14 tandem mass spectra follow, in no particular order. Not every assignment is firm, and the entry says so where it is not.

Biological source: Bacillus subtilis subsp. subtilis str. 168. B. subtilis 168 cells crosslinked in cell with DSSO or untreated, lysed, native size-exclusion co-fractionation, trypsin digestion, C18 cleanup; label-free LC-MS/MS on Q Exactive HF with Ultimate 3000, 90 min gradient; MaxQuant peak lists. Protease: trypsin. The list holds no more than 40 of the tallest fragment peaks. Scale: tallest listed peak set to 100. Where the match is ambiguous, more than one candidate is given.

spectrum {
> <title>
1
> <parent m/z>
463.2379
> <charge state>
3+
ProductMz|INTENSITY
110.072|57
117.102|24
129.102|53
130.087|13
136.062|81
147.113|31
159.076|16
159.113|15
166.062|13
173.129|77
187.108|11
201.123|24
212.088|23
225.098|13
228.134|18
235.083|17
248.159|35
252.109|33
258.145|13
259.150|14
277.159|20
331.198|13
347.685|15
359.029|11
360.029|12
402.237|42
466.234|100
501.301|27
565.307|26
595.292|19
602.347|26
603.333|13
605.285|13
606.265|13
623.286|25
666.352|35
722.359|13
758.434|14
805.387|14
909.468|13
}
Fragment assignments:
147.113  y1
248.159  y2
466.234  y4
565.307  y5
666.352  y6
909.468  y9
228.134  b2
623.286  b6
722.359  b7
129.102  y1-18
130.087  y1-17
331.198  y3-64
402.237  y4-64
501.301  y5-64
605.285  b6-18
606.265  b6-17
805.387  b8-18
595.292  a6
258.145  int GVT
110.072  imm. H
Possible identities:
  VQNHSGVTVAM(ox)TK: 99%
Molecular formula: C57H98N18O20S
Matched intensity: 55%
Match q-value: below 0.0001
Taxon: Bacillus subtilis
Observed mass: 1386.692 Da
Stretches of unproven order: V1-Q2, N3-H4, S5-G6, A10-M11

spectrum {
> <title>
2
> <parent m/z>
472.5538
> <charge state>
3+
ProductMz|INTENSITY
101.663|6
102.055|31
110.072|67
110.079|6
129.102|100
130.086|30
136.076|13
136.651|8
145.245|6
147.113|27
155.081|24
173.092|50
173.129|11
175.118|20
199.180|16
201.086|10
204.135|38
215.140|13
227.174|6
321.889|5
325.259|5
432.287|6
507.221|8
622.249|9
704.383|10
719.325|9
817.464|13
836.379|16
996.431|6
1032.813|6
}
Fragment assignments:
147.113  y1
204.135  y2
507.221  y4
622.249  y5
836.379  y7
201.086  b2
129.102  y1-18
130.086  y1-17
173.092  a2
215.140  int TI
102.055  imm. E
110.072  imm. H
Possible identities:
  AEEIHTIDC[+71.0371]EGK: 90%
Taxon: Bacillus subtilis
Observed mass: 1414.640 Da

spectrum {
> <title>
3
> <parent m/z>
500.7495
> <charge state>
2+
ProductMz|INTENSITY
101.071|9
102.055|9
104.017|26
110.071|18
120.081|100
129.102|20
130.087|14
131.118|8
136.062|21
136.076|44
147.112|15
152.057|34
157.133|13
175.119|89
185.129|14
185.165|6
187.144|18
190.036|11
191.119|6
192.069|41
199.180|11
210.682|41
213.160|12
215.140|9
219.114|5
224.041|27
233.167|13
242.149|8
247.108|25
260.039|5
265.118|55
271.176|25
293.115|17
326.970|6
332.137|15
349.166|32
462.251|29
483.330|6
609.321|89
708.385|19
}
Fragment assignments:
175.119  y1
349.166  y2
462.251  y3
609.321  y4
708.385  y5
293.115  b2
332.137  y2-17
102.055  a1
265.118  a2
120.081  imm. F
136.076  imm. Y
Possible identities:
  EYVFIC[+71.0371]R: 90%
Taxon: Bacillus subtilis
Observed mass: 999.484 Da

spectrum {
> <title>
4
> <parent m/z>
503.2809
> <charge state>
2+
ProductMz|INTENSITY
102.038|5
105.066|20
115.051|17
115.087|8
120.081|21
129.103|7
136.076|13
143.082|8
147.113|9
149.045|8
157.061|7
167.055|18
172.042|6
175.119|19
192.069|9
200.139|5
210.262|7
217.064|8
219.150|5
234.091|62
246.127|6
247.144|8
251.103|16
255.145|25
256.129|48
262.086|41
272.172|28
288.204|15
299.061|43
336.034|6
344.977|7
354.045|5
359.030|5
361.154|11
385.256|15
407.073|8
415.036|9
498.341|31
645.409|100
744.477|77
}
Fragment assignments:
175.119  y1
272.172  y2
385.256  y3
498.341  y4
645.409  y5
744.477  y6
262.086  b2
361.154  b3
255.145  y2-17
234.091  a2
219.150  int VF-28
247.144  int VF
120.081  imm. F
Possible identities:
  SC[+71.0371]VFIIPR: 90%
Taxon: Bacillus subtilis
Observed mass: 1004.547 Da

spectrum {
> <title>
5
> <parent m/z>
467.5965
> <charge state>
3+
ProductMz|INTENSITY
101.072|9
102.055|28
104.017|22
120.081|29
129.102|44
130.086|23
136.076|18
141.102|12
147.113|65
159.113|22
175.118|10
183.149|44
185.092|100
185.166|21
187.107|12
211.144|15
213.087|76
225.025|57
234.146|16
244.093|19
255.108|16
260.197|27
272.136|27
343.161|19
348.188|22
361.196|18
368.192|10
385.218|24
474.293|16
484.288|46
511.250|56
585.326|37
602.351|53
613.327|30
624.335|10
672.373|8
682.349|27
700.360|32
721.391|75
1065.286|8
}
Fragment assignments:
147.113  y1
260.197  y2
474.293  y4
602.351  y5
272.136  b2
385.218  b3
484.288  b4
613.327  b5
700.360  b6
129.102  y1-18
130.086  y1-17
585.326  y5-17
255.108  b2-17
368.192  b3-17
682.349  b6-18
343.161  int VQD
101.072  imm. Q
102.055  imm. E
Possible identities:
  DRLVESVQDVLK: 99%
Molecular formula: C60H105N17O21
Matched intensity: 44%
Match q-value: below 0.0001
Taxon: Bacillus subtilis
Observed mass: 1399.768 Da
Stretches of unproven order: D1-R2, D9-V10

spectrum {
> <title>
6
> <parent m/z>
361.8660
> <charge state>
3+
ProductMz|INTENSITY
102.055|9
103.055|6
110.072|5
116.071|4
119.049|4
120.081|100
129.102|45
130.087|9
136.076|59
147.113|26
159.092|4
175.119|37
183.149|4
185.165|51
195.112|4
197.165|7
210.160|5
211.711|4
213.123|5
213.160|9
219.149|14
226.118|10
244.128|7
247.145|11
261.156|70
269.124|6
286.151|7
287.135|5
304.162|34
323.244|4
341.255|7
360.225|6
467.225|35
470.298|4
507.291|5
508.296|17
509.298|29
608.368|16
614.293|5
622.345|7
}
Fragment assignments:
175.119  y1
304.162  y2
467.225  y3
614.293  y4
341.255  b3
470.298  b4
286.151  y2-18
287.135  y2-17
210.160  b2-18
323.244  b3-18
185.165  int VI-28
213.160  int VI
102.055  imm. E
120.081  imm. F
136.076  imm. Y
Possible identities:
  KVIEFYER: 99%
Molecular formula: C51H78N12O14
Matched intensity: 53%
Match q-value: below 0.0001
Taxon: Bacillus subtilis
Observed mass: 1082.576 Da
Stretches of unproven order: K1-I3

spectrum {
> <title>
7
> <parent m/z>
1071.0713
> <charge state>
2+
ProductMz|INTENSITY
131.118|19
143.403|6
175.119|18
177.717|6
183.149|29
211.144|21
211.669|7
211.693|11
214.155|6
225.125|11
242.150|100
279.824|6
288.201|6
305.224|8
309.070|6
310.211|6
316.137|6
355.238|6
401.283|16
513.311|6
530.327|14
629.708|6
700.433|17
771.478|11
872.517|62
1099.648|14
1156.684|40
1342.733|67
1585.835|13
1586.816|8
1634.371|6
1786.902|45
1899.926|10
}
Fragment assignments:
175.119  y1
288.201  y2
401.283  y3
530.327  y4
700.433  y6
771.478  y7
872.517  y8
1099.648  y10
1156.684  y11
1342.733  y12
1585.835  y14
1786.902  y17
242.150  b2
355.238  b3
513.311  y4-17
225.125  b2-17
214.155  a2
Possible identities:
  LQIGGSDQWGNITAGLELIR: 99%
Molecular formula: C94H153N27O30
Matched intensity: 74%
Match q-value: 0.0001
Taxon: Bacillus subtilis
Observed mass: 2140.128 Da
Stretches of unproven order: L1-Q2, G4-S6, D7-Q8, N11-I12, G15-L16

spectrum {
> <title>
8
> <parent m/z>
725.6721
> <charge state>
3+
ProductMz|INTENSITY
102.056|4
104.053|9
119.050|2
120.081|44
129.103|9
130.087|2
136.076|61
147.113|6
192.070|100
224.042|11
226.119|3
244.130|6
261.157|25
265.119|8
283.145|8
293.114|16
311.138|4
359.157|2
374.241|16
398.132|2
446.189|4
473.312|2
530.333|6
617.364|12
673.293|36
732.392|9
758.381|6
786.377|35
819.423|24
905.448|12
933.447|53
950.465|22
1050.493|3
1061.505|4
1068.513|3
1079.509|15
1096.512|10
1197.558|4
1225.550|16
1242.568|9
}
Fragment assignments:
147.113  y1
261.157  y2
374.241  y3
473.312  y4
530.333  y5
617.364  y6
732.392  y7
819.423  y8
950.465  y9
1079.509  y10
1242.568  y11
673.293  b6
786.377  b7
933.447  b8
1096.512  b9
1225.550  b10
129.103  y1-18
130.087  y1-17
244.130  y2-17
1061.505  y10-18
758.381  a7
905.448  a8
1068.513  a9
1197.558  a10
265.119  int YE-28
283.145  int FY-28
293.114  int YE
311.138  int FY
359.157  int DSGV
102.056  imm. E
104.053  imm. M
120.081  imm. F
136.076  imm. Y
Possible identities:
  TREGNDLFYEMSDSGVINK: 99%
Molecular formula: C92H143N25O34S
Matched intensity: 80%
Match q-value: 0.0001
Taxon: Bacillus subtilis
Observed mass: 2173.994 Da
Stretches of unproven order: T1-D6

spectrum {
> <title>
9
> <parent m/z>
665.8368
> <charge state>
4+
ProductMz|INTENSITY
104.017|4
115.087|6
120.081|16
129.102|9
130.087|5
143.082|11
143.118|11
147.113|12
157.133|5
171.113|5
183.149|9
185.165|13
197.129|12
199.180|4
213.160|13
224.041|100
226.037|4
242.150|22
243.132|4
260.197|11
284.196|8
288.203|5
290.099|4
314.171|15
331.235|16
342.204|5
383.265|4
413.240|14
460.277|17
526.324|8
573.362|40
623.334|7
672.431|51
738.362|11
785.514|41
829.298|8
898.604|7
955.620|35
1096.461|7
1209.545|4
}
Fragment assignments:
623.334  y5
738.362  y6
171.113  b2
143.118  a2
120.081  imm. F
Possible identities:
  IGHLLIEC[+71.0371]ILDTGNDMIDGFIMR: 60%
  something else: 40%
Observed mass: 2659.318 Da

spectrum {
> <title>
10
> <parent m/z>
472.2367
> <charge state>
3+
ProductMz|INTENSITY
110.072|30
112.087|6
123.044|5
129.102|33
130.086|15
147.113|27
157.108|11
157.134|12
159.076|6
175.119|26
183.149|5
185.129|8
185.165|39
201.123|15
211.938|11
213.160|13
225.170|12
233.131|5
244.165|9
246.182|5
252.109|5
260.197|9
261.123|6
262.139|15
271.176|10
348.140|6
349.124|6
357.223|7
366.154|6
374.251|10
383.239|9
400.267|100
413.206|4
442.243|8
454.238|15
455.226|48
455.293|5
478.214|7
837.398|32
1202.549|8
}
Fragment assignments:
147.113  y1
262.139  y2
478.214  y4
837.398  y7
1202.549  y10
213.160  b2
129.102  y1-18
130.086  y1-17
185.165  a2
366.154  int NNH
110.072  imm. H
Possible identities:
  VINNHPYVSEDK: 90%
Molecular formula: C62H95N17O21
Matched intensity: 37%
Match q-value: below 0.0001
Taxon: Bacillus subtilis
Observed mass: 1413.688 Da
Stretches of unproven order: V1-I2, N3-H5, P6-V8, S9-E10

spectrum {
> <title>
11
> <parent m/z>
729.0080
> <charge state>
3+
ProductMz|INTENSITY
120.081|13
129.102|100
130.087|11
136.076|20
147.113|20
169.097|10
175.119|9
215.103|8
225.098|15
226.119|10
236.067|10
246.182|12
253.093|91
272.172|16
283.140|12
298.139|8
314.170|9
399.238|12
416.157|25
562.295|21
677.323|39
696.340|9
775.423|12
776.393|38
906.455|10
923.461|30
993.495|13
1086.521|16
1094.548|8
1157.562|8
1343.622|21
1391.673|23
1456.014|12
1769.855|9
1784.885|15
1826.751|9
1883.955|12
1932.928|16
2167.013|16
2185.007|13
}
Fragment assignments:
147.113  y1
246.182  y2
775.423  y7
906.455  y8
993.495  y9
1094.548  y10
1391.673  y13
696.340  y13^2+
1769.855  y16
1932.928  y17
253.093  b2
416.157  b3
1826.751  b16
129.102  y1-18
130.087  y1-17
225.098  a2
2185.007  p
298.139  int PAE
136.076  imm. Y
Possible identities:
  DHYSYKPAETSMSAEELVK: 99%
Molecular formula: C95H145N23O34S
Matched intensity: 56%
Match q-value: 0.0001
Taxon: Bacillus subtilis
Observed mass: 2184.002 Da
Stretches of unproven order: D1-H2, S4-K6, P7-E9, S13-E16

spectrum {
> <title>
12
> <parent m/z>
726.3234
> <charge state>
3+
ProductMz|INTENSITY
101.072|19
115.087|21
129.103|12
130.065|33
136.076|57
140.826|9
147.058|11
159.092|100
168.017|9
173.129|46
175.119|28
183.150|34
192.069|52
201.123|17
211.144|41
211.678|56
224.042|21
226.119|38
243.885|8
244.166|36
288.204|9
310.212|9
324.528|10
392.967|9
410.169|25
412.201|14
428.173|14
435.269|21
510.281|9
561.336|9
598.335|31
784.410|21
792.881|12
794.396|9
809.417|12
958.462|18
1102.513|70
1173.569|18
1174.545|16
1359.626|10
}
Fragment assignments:
175.119  y1
288.204  y2
435.269  y3
598.335  y4
784.410  y5
958.462  y6
1102.513  y8
1173.569  y9
1359.626  y10
792.881  y12^2+
428.173  b4-18
226.119  int PQ
412.201  int PQW
101.072  imm. Q
136.076  imm. Y
159.092  imm. W
Possible identities:
  ETNTM[+15.9949]PQWAGSC[+71.0371]WYFLR: 90%
Taxon: Bacillus subtilis
Observed mass: 2175.948 Da

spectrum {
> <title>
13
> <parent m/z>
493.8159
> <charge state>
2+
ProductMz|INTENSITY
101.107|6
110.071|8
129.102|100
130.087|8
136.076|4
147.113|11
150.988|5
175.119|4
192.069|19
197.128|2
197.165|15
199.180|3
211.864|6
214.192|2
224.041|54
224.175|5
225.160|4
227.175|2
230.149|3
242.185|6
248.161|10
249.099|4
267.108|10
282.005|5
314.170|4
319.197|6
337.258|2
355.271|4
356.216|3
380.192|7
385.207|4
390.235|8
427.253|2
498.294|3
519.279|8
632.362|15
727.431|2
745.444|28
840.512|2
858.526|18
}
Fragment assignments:
147.113  y1
248.161  y2
319.197  y3
390.235  y4
519.279  y5
632.362  y6
745.444  y7
858.526  y8
242.185  b2
355.271  b3
840.512  b8
129.102  y1-18
130.087  y1-17
230.149  y2-18
727.431  y7-18
224.175  b2-18
225.160  b2-17
337.258  b3-18
101.107  a1
214.192  a2
314.170  int LEA
356.216  int ILE
385.207  int LEAA
427.253  int ILEA
Possible identities:
  KLILEAATK: 99%
Molecular formula: C45H83N11O13
Matched intensity: 64%
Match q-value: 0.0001
Taxon: Bacillus subtilis
Observed mass: 985.617 Da
Stretches of unproven order: none

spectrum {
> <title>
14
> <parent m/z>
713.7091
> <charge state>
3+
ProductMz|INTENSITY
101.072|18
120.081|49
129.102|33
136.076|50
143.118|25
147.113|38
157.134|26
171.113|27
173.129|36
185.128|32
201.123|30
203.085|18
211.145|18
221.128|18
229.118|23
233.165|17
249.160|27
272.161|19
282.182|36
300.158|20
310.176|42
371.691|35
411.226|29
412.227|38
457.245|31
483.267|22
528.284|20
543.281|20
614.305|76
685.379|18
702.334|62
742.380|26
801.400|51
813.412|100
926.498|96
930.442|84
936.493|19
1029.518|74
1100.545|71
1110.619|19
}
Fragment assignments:
147.113  y1
310.176  y2
457.245  y3
528.284  y4
702.334  y5
801.400  y6
930.442  y7
1029.518  y8
1100.545  y9
543.281  b5
742.380  b7
371.691  b7^2+
813.412  b8
926.498  b9
1110.619  b11
129.102  y1-18
143.118  int AV-28
157.134  int AI-28
171.113  int AV
185.128  int AI
201.123  int VE-28
229.118  int VE
300.158  int DAI
101.072  imm. Q
120.081  imm. F
136.076  imm. Y
Possible identities:
  DKDAIQAALLAVEVC[+71.0371]AFYK: 90%
Taxon: Bacillus subtilis
Observed mass: 2138.105 Da